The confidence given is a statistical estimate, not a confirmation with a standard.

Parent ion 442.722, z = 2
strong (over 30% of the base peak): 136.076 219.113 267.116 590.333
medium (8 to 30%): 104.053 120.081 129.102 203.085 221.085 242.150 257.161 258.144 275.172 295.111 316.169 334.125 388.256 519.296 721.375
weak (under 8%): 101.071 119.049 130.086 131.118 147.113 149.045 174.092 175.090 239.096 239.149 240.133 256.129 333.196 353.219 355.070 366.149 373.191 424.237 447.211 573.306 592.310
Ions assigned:
y1 +K: 147.113
y2 +Q: 275.172
y3 +L: 388.256
y4 +M: 519.296
y5 +A: 590.333
y6 +M: 721.375
b2 +YM: 295.111
b3 +A: 366.149
y1-18: 129.102
y1-17: 130.086
y2-18: 257.161
y2-17: 258.144
y5-17: 573.306
a2: 267.116
int. MA-28: 175.090
int. MA: 203.085
int. LQ: 242.150
int. AML: 316.169
int. MAM: 334.125
int. MLQ: 373.191
int. MAML: 447.211
Imm-Q: 101.071
Imm-M: 104.053
Imm-Y: 136.076
Rank 1: YMAMLQK (secure, 99%)
Theoretical neutral mass: 883.4296 Da
Cleavages seen: 6 of 6
Protein match: DNA replication licensing factor MCM7 (MCM7, P38132)
Residues: 63-69
Taxon: Saccharomyces cerevisiae
Precursor neutral mass: 883.429 Da
Stretches of unproven order: none

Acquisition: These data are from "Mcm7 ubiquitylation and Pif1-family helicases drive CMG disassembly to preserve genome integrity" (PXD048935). Derived from Saccharomyces cerevisiae. The study asks which proteins partner with the F-box protein Dia2 of the SCF-Dia2 ubiquitin ligase in budding yeast, and which partners depend on the Dia2 TPR domain. Protein A-tagged Dia2 or Dia2∆TPR was immunoprecipitated from S-phase cell extracts. Controls were TAP tag alone and TAP-tagged Sld5 of the CMG helicase. Experimental condition: strain: W303 background; material: cell extract immunoprecipitate; time: mid S-phase; extract: IgG immunoprecipitation, gel lane cut into 40 slices. The digest was prepared with trypsin. Run on Orbitrap Exploris 480.